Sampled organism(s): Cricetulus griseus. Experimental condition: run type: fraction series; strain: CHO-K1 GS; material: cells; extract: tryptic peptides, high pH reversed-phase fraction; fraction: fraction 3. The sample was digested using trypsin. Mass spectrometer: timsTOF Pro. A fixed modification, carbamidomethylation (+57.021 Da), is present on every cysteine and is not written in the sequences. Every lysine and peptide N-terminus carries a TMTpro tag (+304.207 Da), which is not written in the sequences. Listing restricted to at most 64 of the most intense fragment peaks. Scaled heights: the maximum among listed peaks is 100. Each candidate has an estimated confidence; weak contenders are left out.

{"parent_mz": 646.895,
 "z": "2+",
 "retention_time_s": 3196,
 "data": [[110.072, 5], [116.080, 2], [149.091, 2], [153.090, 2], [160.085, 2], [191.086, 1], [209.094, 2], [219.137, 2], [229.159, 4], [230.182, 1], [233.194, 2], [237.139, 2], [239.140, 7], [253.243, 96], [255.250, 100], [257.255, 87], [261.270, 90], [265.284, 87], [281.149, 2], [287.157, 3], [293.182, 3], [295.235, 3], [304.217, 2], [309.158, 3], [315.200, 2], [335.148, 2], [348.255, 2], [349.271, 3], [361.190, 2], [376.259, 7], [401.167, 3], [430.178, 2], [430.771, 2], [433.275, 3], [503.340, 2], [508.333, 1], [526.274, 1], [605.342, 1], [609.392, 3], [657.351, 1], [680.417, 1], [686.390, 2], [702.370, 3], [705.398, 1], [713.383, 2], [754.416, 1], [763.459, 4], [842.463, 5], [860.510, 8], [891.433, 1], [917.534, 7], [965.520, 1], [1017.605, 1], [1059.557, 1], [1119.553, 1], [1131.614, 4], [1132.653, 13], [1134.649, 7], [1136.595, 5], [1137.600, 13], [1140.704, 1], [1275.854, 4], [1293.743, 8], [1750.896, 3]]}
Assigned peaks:
  508.333 y2 +GK
  609.392 y3 +T
  763.459 y5 +GP
  860.510 y6 +P
  433.275 b2 +GA
  842.463 b7
Proposed sequence: GAPGPTGK [90%]
Molecular formula: C45[13C]14H99N11[15N]4O16
Share of listed intensity explained: 4%
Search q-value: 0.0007
Precursor neutral mass: 1291.775 Da